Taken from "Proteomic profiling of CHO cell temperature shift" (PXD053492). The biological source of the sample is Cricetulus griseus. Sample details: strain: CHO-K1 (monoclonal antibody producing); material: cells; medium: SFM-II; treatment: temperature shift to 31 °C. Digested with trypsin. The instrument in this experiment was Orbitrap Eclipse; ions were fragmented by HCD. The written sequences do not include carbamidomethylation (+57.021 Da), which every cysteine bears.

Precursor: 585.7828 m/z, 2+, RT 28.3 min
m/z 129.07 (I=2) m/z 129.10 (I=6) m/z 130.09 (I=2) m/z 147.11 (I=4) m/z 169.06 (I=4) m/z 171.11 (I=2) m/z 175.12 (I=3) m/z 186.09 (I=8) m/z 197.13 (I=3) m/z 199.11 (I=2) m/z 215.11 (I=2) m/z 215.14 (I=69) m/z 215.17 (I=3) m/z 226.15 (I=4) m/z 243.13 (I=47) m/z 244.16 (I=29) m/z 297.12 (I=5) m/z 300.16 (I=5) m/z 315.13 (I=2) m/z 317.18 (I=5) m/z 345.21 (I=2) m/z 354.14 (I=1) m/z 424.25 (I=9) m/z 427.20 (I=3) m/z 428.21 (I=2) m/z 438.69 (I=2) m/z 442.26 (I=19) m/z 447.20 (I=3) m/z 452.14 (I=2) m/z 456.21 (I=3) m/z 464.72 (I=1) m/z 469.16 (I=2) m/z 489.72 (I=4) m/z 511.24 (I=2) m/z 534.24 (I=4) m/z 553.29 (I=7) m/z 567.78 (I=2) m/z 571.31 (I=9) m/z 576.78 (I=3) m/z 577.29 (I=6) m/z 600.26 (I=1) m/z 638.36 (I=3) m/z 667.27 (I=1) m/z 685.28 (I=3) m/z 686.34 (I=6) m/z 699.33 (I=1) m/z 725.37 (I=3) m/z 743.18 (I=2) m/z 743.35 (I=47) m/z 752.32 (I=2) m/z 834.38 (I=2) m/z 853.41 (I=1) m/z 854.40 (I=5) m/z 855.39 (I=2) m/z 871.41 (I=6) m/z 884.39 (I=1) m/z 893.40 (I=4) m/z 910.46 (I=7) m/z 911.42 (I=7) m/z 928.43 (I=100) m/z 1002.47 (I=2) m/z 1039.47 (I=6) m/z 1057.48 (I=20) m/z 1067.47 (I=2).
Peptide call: LEGQGDEPTPK
Reliability: 99%
Competing matches: -
PTMs: none | Formula: C49H79N13O20 | Precursor mass error: -4.6 ppm | Explained intensity: 82% | Precursor neutral mass: 1169.551 Da | Residues whose order the peaks leave open: none
Fragment annotation: 129.10 is y1-18, 130.09 is y1-17, 147.11 is y1, 171.11 is internal-PT-28, 186.09 is internal-GQ, 199.11 is internal-PT, 215.14 is a2, 226.15 is y2-18, 243.13 is b2, 244.16 is y2, 297.12 is internal-EGQ-18, 300.16 is b3, 315.13 is internal-EGQ, 345.21 is y3, 424.25 is y4-18, 427.20 is y8-18^2, 428.21 is b4, 442.26 is y4, 456.21 is y9-17^2, 464.72 is y9^2, 553.29 is y5-18, 571.31 is y5, 576.78 is precursor-18^2, 600.26 is b6, 686.34 is y6, 743.35 is y7, 871.41 is y8, 928.43 is y9, 1039.47 is y10-18, 1057.48 is y10